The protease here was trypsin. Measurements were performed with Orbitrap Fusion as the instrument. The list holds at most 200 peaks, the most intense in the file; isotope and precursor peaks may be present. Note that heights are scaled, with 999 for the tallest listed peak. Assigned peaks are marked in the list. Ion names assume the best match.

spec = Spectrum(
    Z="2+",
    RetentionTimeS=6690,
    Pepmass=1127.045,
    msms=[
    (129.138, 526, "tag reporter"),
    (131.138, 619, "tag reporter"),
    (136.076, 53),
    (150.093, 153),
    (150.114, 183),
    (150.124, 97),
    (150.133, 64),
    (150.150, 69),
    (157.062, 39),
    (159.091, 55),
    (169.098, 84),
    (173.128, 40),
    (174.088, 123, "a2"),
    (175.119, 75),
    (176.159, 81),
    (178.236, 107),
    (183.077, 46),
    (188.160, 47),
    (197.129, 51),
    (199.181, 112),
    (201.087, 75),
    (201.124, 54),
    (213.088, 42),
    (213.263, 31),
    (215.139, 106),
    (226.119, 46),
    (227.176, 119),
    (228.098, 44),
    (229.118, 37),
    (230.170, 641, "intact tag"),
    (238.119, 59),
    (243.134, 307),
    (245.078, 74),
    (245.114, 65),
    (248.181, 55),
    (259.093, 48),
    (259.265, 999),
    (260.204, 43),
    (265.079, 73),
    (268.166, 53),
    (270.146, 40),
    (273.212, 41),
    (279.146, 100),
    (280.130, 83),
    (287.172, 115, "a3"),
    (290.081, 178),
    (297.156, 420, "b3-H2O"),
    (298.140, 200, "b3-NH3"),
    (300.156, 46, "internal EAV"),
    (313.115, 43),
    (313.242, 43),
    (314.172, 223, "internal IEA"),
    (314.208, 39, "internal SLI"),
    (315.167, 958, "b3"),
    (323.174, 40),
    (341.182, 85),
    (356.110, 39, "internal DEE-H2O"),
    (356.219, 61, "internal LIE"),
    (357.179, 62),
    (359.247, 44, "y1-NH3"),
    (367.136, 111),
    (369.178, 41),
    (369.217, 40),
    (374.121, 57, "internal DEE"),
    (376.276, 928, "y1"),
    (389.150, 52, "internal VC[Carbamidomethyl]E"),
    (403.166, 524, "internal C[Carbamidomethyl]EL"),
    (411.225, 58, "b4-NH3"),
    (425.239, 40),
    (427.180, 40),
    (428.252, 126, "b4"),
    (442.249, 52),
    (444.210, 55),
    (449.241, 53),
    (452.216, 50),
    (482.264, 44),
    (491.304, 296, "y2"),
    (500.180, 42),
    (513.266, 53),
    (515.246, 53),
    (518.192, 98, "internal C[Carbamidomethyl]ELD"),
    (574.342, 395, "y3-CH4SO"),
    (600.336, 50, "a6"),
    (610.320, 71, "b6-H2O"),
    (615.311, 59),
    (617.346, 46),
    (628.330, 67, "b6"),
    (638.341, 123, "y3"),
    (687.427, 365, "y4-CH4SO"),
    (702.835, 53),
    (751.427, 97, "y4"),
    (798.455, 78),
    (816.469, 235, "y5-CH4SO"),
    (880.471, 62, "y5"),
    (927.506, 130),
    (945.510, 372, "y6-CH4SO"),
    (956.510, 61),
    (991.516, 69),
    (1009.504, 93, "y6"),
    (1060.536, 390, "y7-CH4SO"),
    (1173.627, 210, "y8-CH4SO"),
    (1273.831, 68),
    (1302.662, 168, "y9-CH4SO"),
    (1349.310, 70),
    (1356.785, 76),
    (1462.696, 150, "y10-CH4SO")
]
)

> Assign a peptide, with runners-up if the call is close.
#1 NSLIEAVC[Carbamidomethyl]ELDEELM[Oxidation]DK[TMT6plex] | almost certain

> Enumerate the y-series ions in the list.
y1, y2, y3, y4, y5 and y6.

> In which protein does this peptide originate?
Elongation factor G (fusA, P80868), residues 212 to 228.

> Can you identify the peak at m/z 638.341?
That's y3 at m/z 638.341, in other words the last 3 residues (MDK), charge 1+.

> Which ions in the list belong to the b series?
b3, b4 and b6.